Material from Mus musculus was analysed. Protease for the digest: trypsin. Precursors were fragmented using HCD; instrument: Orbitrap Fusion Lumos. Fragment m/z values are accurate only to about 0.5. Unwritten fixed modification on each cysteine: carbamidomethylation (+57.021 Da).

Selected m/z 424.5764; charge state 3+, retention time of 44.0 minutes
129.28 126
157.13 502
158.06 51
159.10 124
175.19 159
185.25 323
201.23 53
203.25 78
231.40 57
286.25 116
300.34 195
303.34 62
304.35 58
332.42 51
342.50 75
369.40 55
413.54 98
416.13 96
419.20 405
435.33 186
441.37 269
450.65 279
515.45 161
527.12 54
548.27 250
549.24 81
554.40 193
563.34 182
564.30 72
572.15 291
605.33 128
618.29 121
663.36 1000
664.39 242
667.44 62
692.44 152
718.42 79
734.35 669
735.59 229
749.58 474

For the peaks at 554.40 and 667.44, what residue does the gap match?
The gap amounts to 113.04; the matching residue is leucine or isoleucine (L/I) at residue mass 113.08.

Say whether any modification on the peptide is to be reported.
No reportable modification.

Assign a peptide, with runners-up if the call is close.
RGQVLLWSANK
Posterior probability: 99%

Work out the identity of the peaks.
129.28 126 a1 or y1-H2O
157.13 502 ?
158.06 51 ?
159.10 124 W immonium
175.19 159 ?
185.25 323 ?
201.23 53 ?
203.25 78 ?
231.40 57 ?
286.25 116 ?
300.34 195 ?
303.34 62 y5^2+
304.35 58 ?
332.42 51 y3
342.50 75 ?
369.40 55 ?
413.54 98 ?
416.13 96 y7^2+
419.20 405 y4
435.33 186 ?
441.37 269 b4
450.65 279 ?
515.45 161 ?
527.12 54 ?
548.27 250 ?
549.24 81 ?
554.40 193 b5
563.34 182 b10^2+
564.30 72 ?
572.15 291 ?
605.33 128 y5
618.29 121 ?
663.36 1000 ?
664.39 242 ?
667.44 62 b6
692.44 152 ?
718.42 79 y6
734.35 669 ?
735.59 229 ?
749.58 474 ?

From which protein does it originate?
Rod cGMP-specific 3',5'-cyclic phosphodiesterase subunit beta (Pde6b, P23440), residues 235 to 245.